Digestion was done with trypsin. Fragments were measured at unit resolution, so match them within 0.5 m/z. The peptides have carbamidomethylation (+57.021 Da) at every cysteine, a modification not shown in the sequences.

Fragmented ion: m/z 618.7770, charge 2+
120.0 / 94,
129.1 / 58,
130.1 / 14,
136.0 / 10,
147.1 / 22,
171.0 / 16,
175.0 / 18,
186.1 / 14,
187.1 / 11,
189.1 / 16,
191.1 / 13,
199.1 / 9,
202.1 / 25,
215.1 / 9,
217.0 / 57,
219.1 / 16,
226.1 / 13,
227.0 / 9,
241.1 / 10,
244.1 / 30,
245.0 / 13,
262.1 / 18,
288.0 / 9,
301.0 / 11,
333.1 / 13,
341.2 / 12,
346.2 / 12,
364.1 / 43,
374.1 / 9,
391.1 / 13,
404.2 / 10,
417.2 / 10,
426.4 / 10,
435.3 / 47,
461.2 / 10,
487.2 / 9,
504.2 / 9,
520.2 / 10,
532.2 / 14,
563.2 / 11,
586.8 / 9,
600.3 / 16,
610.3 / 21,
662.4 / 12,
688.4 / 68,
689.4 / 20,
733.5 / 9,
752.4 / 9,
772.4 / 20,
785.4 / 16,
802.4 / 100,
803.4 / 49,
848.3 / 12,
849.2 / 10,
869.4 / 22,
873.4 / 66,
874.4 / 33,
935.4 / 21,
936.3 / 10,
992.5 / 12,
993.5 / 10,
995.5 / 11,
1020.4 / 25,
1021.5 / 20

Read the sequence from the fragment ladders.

Precursor (2+) at m/z 618.7770: neutral mass 1235.539 Da.

From the C-terminus, the y series, with water plus one proton (19.018) as its origin:
y1 175.0: +156.0 = R
y2 262.1: +87.1 = S
y3 391.1: +129.0 = E
y4 520.2: +129.1 = E
y6 688.4: +168.2 = tentatively A + P, order unknown
y7 802.4: +114.0 = N
y8 873.4: +71.0 = A
y9 1020.4: +147.0 = F
Remainder from the last y ion to MH+: 216.1 = tentatively D + T, or E + S, order unknown

b ladder from the N-terminus, baseline proton = 1.007:
b2 217.0: +216.0 = tentatively D + T, or E + S, order unknown
b3 364.1: +147.1 = F
b4 435.3: +71.2 = A

These singly charged ions give only part of the sequence: [gap 216.0]FAN[gap 168.2]EESR.

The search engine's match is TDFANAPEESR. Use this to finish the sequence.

216.0 = TD (calculated 216.075)
168.2 = AP (calculated 168.090)
Calculated mass 1235.542 Da; observed 1235.539 Da.

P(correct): 99%
Annotation: 120.0: immonium F; 175.0: y1; 189.1: a2; 199.1: b2-H2O; 217.0: b2; 244.1: y2-H2O; 262.1: y2; 346.2: b3-H2O; 364.1: b3; 374.1: y3-NH3; 391.1: y3; 417.2: b4-H2O; 435.3: b4; 520.2: y4; 532.2: b5-NH3; 688.4: y6; 689.4: y6+i; 802.4: y7; 803.4: y7+i; 873.4: y8; 874.4: y8+i; 1020.4: y9; 1021.5: y9+i